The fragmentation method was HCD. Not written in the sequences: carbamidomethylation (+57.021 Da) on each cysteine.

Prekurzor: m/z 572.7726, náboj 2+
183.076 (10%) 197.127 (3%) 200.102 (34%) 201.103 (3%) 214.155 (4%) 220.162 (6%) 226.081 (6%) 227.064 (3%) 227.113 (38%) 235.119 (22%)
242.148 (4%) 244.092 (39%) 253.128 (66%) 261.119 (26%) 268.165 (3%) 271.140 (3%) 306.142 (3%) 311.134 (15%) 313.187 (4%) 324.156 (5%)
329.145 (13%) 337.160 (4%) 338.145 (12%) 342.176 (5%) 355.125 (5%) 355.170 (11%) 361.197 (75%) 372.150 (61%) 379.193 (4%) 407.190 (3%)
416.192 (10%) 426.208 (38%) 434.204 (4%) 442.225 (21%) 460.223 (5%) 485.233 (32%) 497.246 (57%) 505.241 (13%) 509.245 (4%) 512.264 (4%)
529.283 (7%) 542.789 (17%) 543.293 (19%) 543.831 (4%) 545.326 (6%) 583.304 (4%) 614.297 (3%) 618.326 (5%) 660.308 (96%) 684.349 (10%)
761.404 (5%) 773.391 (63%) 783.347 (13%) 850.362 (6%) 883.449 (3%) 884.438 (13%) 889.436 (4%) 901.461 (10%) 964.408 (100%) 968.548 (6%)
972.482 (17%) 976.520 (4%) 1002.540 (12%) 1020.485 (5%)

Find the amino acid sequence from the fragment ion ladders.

The precursor appears at m/z 572.7726 with charge 2+; its neutral mass is 1143.531 Da.

Starting from water plus a proton (19.018), the y series reads from the C-terminus:
y2 227.113: +208.095 = a gap that may be A + H (this step gives no order)
y3 355.170: +128.057 = Q
y4 426.208: +71.038 = A
y5 497.246: +71.038 = A
y6 660.308: +163.062 = Y
y7 773.391: +113.083 = L/I
y9 972.482: +199.091 = a gap that may be A + Q (this step gives no order)
Taking the last y ion from MH+ leaves 172.06 = a gap that may be D + G (this step gives no order)

b ions read from the N-terminal end; the starting point is a proton (1.007):
b2 244.092: +243.085 = a gap that may be D + Q, or E + N, or G + W (this step gives no order)
b3 372.150: +128.058 = Q
b4 485.233: +113.083 = L/I

From b 244.092, y 972.482 and the neutral mass: 71.03 = A

That gives {172.06}AQLYAAQ{208.095}; these steps do not settle the rest. Each L may be isoleucine.

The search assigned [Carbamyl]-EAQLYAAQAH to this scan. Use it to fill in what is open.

172.06 = [Carbamyl]-E (calculated 172.048)
208.095 = AH (calculated 208.096)
Calculated mass 1143.531 Da; observed 1143.531 Da.

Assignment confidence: 99%
Peak annotations:
- internal-AQ, 200.102
- internal-QL-CO, 214.155
- b(2)-H2O, 226.081
- y(2), 227.113
- internal-QL, 242.148
- b(2), 244.092
- internal-AAQ, 271.140
- internal-YAA, 306.142
- internal-AQL, 313.187
- y(3)-H2O, 337.160
- y(3)-NH3, 338.145
- internal-AAQA, 342.176
- b(3)-NH3, 355.125
- y(3), 355.170
- b(3), 372.150
- y(4), 426.208
- internal-YAAQ, 434.204
- b(4), 485.233
- y(5), 497.246
- y(6), 660.308
- y(7), 773.391
- y(9), 972.482